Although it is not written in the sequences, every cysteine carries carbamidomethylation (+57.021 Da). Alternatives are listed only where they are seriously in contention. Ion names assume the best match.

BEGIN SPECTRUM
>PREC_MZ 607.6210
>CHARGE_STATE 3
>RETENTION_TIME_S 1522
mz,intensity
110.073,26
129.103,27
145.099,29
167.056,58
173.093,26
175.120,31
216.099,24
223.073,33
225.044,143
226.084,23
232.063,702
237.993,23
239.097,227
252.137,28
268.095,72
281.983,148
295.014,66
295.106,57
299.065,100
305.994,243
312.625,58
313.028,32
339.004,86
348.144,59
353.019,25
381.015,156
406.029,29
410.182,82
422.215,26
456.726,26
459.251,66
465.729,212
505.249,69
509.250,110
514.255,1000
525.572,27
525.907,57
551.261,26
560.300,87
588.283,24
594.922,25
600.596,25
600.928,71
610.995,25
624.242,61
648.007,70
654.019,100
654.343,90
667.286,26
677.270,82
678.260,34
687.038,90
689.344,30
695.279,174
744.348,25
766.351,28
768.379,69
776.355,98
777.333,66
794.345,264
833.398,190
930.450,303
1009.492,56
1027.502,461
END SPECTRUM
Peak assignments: 110.073 H immonium; 175.120 y(1); 252.137 internal PPG; 268.095 b(2)-H2O; 312.625 b(6) 2+; 348.144 b(7) 2+; 456.726 y(8)-H2O 2+; 459.251 y(3); 465.729 y(8) 2+; 505.249 y(9)-H2O 2+; 514.255 y(9) 2+; 560.300 y(4); 624.242 b(6); 667.286 a(7); 677.270 b(7)-H2O; 678.260 b(7)-NH3; 689.344 y(5); 695.279 b(7); 766.351 a(8); 768.379 y(15) 2+; 794.345 b(8); 833.398 y(7); 930.450 y(8); 1009.492 y(9)-H2O; 1027.502 y(9)
Possible peptides: {"(ac)-NESGGHAVPPGSETHFR": "confident, 99%"}
Modified residues: acetylation on the N-terminus | Chemical formula: C77H113N25O27 | Calculated mass: 1819.8238 Da | Error: +9.5 ppm | Protein match: BolA-like protein 1 (BOLA1, Q9Y3E2) | Residues: 53-69 | Organism: Homo sapiens | Precursor neutral mass: 1819.841 Da | Order not shown by the fragments: N1-E2, S3-H6, G11-S12, H15-F16

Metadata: Species of origin: Homo sapiens. Digestion protease: trypsin. Peptides were fragmented with HCD.